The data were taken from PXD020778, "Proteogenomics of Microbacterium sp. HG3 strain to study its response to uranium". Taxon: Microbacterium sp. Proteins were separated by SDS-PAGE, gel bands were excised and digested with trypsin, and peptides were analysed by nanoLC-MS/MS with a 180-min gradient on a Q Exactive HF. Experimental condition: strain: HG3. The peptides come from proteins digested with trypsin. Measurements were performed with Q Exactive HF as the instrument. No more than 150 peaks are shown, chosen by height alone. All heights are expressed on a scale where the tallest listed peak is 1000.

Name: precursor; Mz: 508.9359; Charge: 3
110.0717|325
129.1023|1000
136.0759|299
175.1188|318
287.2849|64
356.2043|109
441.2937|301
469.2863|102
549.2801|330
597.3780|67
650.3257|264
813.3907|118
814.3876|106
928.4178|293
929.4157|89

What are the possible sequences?
RAQLKDYTSWTR
Certainty: 99%
Alternatives: none

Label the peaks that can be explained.
175.1188 -> y1 +R; 549.2801 -> y4 +SWT; 650.3257 -> y5 +T; 813.3907 -> y6 +Y; 928.4178 -> y7 +D; 356.2043 -> b3 +RAQ; 469.2863 -> b4 +L; 597.3780 -> b5 +K; 441.2937 -> a4; 136.0759 -> Imm-Y; 814.3876 -> y6 13C; 929.4157 -> y7 13C

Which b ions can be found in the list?
b3, b4 and b5.

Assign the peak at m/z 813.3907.
m/z 813.3907 is y6: the last 6 residues (YTSWTR), charge 1+.